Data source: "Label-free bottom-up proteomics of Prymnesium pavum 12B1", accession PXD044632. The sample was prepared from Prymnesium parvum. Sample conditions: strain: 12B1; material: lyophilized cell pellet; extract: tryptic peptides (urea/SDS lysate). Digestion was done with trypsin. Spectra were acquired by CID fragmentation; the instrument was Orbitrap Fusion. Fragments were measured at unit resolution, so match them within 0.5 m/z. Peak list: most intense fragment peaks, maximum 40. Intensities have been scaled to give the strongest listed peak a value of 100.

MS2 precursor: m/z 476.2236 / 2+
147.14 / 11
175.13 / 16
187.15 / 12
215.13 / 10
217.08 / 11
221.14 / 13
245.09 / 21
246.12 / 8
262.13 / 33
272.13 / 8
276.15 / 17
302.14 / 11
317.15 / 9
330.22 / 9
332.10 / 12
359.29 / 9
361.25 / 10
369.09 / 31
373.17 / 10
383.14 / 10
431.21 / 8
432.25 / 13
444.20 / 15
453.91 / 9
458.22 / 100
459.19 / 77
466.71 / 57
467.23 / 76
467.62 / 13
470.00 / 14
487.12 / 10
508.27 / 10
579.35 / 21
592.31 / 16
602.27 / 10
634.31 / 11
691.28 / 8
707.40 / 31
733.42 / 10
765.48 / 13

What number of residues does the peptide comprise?
The peptide is 9 residues long.

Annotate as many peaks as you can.
147.14 y1 | 508.27 y4 | 579.35 y5 | 707.40 y7 | 245.09 b2 | 302.14 b3 | 373.17 b4 | 444.20 b5 | 276.15 y2-18 | 217.08 a2 | 467.23 prec-18^2

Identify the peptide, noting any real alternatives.
DEGAATLM[Oxidation]K, 99%

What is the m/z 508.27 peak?
m/z: 508.27 | Ion: y4 | Description: the last 4 residues (TLMK), charge 1+

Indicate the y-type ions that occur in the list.
y1, y4, y5 and y7.

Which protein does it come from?
Uncharacterized protein (AB1Y20_009172, A0AB34K3F7), residues 264 to 272.